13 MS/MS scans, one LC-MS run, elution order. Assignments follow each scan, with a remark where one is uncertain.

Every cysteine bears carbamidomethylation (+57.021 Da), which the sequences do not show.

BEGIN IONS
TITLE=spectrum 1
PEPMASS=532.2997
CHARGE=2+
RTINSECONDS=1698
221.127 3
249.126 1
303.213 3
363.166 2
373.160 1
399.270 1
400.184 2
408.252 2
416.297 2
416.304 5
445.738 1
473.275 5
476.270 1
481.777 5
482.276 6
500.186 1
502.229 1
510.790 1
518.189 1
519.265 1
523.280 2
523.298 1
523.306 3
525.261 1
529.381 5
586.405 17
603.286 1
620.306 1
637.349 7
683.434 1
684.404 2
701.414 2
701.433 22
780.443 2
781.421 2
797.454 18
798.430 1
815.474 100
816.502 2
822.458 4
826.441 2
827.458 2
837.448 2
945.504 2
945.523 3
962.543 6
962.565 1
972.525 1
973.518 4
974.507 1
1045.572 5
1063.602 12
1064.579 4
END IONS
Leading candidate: TFNDGILKR, probability 99%
Annotation: 303.213 y(2), 416.297 y(3), 529.381 y(4), 586.405 y(5), 701.433 y(6), 815.474 y(7), 962.543 y(8), 481.777 y(8)^2+, 249.126 b(2), 363.166 b(3), 399.270 y(3)-NH3, 684.404 y(6)-NH3, 797.454 y(7)-H2O, 945.523 y(8)-NH3, 518.189 b(5)-NH3, 221.127 a(2), 523.298 parent-H2O^2+, 400.184 internal NDGI, 482.276 y(8)^2+ 13C

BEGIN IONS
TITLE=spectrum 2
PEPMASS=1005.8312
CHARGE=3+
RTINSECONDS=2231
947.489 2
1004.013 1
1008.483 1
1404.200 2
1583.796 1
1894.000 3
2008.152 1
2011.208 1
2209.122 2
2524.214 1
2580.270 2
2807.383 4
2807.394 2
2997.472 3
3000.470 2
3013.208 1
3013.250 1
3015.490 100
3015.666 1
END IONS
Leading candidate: AHNLGANESLDPNVPVAGIHGDKYQWGR, probability 60% / other, probability 40%
Annotation: 1583.796 y(14), 1894.000 y(17), 947.489 y(17)^2+, 2209.122 y(20), 2580.270 y(24), 2807.383 y(26), 1404.200 y(26)^2+, 1004.013 b(20)^2+, 3015.490 parent

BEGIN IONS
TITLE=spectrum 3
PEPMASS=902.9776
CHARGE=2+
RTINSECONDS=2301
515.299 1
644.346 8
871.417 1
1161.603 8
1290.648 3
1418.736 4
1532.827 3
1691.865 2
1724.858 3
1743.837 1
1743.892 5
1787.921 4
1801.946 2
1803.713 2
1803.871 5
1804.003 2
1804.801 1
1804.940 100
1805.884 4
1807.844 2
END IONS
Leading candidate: LCLKEPSNSNNFILR, probability 90%
Annotation: 1161.603 y(10), 1290.648 y(11), 1418.736 y(12), 1691.865 y(14), 515.299 b(4), 644.346 b(5), 1804.940 parent

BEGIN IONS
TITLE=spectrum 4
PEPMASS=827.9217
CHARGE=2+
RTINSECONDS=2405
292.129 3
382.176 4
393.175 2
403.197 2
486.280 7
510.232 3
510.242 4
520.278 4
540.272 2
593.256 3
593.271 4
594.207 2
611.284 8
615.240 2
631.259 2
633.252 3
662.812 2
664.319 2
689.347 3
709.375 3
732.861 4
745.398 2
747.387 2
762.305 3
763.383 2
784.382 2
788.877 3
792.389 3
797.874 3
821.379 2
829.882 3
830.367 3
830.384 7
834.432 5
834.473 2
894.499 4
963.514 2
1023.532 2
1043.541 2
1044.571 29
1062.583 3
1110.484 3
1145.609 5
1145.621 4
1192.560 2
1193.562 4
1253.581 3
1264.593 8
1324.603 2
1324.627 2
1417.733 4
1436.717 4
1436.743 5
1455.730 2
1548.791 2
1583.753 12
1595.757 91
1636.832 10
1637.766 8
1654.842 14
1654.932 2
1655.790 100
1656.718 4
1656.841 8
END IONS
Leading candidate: FAYQTPLSNISASQK, probability 99%
Annotation: 520.278 y(5), 834.432 y(8), 1044.571 y(10), 1145.621 y(11), 1436.743 y(13), 382.176 b(3), 510.232 b(4), 611.284 b(5), 593.271 b(5)-H2O, 1654.842 parent

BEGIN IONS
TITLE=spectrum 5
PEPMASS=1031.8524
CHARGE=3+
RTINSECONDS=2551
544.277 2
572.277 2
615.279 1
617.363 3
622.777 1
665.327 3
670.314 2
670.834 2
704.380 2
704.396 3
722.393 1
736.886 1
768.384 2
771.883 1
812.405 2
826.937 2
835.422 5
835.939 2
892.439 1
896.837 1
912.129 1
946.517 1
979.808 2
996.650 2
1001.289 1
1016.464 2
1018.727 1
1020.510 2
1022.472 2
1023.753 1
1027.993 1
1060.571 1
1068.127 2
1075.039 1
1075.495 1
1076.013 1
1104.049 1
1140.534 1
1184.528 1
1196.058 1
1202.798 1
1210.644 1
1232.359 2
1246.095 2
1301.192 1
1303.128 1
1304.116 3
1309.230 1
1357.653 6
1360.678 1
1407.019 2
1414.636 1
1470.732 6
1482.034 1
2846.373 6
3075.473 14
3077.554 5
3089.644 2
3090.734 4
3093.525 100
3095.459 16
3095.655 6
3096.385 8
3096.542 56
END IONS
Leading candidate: HTHKVDGNPEEILAQNSYNELSQLQTK, probability 90%
Annotation: 617.363 y(5), 704.396 y(6), 946.517 y(8), 1060.571 y(9), 812.405 y(14)^2+, 1246.095 y(22)^2+, 622.777 b(11)^2+, 1357.653 b(12), 1470.732 b(13), 835.422 b(15)^2+, 892.439 b(16)^2+, 1303.128 b(23)^2+, 2846.373 b(25), 768.384 y(13)-NH3^2+, 670.314 b(12)-H2O^2+, 3093.525 parent

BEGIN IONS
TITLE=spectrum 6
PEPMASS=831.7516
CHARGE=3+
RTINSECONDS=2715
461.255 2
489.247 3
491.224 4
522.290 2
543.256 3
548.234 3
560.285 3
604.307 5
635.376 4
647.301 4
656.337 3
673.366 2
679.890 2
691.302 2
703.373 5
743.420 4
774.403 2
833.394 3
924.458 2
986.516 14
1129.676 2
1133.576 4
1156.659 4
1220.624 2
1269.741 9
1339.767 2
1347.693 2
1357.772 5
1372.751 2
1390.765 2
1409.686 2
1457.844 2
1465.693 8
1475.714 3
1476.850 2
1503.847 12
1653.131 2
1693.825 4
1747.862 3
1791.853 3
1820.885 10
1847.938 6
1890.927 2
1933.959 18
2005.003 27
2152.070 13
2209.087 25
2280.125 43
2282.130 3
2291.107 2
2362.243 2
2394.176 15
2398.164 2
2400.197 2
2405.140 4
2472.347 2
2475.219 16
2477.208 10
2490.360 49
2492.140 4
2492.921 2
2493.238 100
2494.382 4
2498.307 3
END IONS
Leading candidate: VNAGFAIQNLGPKLDYTGNEESR, probability 90%
Annotation: 691.302 y(6), 1465.693 y(13), 1820.885 y(16), 1933.959 y(17), 2005.003 y(18), 2152.070 y(19), 2209.087 y(20), 2280.125 y(21), 2394.176 y(22), 489.247 b(5), 560.285 b(6), 673.366 b(7), 647.301 y(11)-H2O^2+, 543.256 b(6)-NH3, 656.337 b(7)-NH3, 461.255 a(5), 2493.238 parent
Another precursor seems to contribute: KLAASEKSEVIISFPNSEGILEK, charge 3, m/z 830.46; its peaks: 986.516 y(9), 1156.659 b(11), 1220.624 y(11), 1269.741 b(12), 1503.847 b(14)

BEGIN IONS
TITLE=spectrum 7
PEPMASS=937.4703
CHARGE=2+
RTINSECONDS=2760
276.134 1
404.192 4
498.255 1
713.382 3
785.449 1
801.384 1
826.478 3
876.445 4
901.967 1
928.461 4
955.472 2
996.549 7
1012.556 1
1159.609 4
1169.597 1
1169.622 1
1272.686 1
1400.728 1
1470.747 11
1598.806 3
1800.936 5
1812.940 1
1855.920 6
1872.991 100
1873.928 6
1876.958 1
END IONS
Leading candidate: QFQPGFTLGETAVSYTK, probability 90%
Annotation: 498.255 y(4), 955.472 y(9), 1169.597 y(11), 1470.747 y(14), 1598.806 y(15), 276.134 b(2), 404.192 b(3), 928.461 parent-H2O^2+, 1873.928 parent

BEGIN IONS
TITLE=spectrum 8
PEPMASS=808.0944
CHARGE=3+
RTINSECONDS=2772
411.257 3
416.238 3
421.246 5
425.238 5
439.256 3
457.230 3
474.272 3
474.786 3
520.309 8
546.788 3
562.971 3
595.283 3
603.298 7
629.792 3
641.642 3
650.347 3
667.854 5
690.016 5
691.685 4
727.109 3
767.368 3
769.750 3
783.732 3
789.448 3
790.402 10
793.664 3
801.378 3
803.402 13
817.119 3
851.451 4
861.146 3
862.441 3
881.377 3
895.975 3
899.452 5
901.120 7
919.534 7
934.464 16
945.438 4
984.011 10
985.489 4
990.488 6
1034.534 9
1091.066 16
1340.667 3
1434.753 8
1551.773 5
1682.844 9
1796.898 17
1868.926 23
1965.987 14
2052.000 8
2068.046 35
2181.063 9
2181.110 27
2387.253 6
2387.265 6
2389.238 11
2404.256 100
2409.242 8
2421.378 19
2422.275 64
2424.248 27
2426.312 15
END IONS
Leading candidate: QLLTVANSNGSINKMELLDYAK, probability 90%
Annotation: 851.451 y(7), 1682.844 y(15), 1796.898 y(16), 934.464 y(17)^2+, 984.011 y(18)^2+, 2068.046 y(19), 1034.534 y(19)^2+, 690.016 y(19)^3+, 2181.110 y(20), 1091.066 y(20)^2+, 546.788 y(9)-H2O^2+, 439.256 b(4)-NH3, 2422.275 parent

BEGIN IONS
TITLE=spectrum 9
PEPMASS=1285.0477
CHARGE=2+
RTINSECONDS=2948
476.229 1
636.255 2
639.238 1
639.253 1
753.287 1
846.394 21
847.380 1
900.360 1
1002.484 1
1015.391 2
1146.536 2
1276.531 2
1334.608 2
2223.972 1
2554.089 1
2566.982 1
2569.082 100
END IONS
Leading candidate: TNMYENFDGYSTGSGVPLCWDR, probability 90%
Annotation: 476.229 y(3), 636.255 y(4), 846.394 y(6), 1002.484 y(8), 1146.536 y(10), 1334.608 y(12), 639.238 b(5), 753.287 b(6), 900.360 b(7), 1015.391 b(8), 1276.531 parent-NH3^2+, 2569.082 parent

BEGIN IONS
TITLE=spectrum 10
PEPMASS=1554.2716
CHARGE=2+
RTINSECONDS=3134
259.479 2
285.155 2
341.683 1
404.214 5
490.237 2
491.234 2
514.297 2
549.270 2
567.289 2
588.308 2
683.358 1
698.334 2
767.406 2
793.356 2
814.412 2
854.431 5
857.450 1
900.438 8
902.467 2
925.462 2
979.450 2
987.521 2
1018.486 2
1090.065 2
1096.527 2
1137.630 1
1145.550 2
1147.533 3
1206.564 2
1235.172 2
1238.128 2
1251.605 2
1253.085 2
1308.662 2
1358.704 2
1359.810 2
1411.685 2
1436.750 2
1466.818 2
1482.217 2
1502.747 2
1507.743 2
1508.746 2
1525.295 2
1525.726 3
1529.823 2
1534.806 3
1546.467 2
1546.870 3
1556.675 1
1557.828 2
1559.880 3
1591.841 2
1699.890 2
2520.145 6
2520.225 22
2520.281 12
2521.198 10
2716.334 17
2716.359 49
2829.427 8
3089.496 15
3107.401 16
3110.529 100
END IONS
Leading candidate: DYLPVPQSSTGNGAIVSNPLGNASSIYGAEK picked at isotope +1, probability 85% / other, probability 15%
Annotation: 404.214 y(4), 767.406 y(7), 854.431 y(8), 925.462 y(9), 1096.527 y(11), 1507.743 y(15), 588.308 b(5), 900.438 b(8), 1145.550 b(11), 549.270 y(5)-H2O, 1251.605 y(26)-NH3^2+, 1508.746 y(15) 13C

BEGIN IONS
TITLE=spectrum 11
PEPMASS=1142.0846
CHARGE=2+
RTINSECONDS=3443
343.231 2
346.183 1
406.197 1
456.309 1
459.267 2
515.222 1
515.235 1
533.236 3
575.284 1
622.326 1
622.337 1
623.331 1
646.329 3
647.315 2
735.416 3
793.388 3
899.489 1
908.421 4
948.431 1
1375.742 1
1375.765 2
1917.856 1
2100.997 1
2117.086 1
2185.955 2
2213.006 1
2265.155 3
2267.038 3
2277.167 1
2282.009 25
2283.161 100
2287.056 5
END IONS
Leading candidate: APNSYIFDPSLSSDGLYIPVK, probability 90%
Annotation: 343.231 y(3), 456.309 y(4), 1375.742 y(13), 533.236 b(5), 646.329 b(6), 793.388 b(7), 908.421 b(8), 515.222 b(5)-H2O, 2283.161 parent

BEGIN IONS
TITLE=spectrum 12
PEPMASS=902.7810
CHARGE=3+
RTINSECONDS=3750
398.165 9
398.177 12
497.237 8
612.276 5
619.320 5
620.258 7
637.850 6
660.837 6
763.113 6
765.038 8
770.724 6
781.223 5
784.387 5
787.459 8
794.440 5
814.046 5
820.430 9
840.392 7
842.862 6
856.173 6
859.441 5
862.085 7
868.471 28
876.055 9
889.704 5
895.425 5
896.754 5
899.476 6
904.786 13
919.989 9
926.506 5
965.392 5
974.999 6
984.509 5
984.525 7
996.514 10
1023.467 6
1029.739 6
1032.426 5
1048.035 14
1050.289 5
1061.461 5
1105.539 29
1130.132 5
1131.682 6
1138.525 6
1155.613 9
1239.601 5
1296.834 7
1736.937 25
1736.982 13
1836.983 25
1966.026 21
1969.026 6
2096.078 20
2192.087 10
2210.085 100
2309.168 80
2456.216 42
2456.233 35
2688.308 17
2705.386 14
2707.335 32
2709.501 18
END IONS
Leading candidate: SYFVDEETPYNFIGEKLDEVLAK, probability 90%
Annotation: 787.459 y(7), 868.471 y(15)^2+, 1836.983 y(16), 1966.026 y(17), 1048.035 y(18)^2+, 2210.085 y(19), 1105.539 y(19)^2+, 2309.168 y(20), 2456.216 y(21), 398.177 b(3), 497.237 b(4), 612.276 b(5), 974.999 y(17)-NH3^2+, 2192.087 y(19)-H2O

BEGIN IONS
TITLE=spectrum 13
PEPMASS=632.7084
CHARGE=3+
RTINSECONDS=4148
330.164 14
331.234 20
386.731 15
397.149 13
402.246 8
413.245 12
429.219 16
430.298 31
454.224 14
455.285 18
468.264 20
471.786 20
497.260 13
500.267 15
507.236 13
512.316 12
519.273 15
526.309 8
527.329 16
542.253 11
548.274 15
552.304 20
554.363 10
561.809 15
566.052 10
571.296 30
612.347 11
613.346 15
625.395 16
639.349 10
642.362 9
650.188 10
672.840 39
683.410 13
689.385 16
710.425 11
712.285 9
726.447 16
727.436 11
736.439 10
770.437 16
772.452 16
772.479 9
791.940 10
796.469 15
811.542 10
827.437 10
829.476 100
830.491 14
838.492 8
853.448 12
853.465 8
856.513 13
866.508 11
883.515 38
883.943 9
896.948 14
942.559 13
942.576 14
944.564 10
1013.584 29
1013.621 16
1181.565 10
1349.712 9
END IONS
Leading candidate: SIEVLLDLALGNDIVIAK, probability 90%
Annotation: 331.234 y(3), 430.298 y(4), 772.452 y(7), 386.731 y(7)^2+, 829.476 y(8), 942.559 y(9), 471.786 y(9)^2+, 1013.584 y(10), 330.164 b(3), 770.437 b(7), 883.515 b(8), 612.347 y(12)-H2O^2+, 455.285 internal IEVL

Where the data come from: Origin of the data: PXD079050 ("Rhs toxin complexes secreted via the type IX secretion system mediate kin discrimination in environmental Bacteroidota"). Source organism: Chryseobacterium nematophagum. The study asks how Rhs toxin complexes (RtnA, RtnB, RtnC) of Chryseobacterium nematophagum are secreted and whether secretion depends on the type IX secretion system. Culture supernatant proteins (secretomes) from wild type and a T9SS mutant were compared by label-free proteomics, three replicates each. Conditions of this sample: material: culture supernatant (secreted proteins); genotype: wild type; time: overnight culture; extract: TCA precipitation. Digest: trypsin. These spectra were measured on timsTOF HT.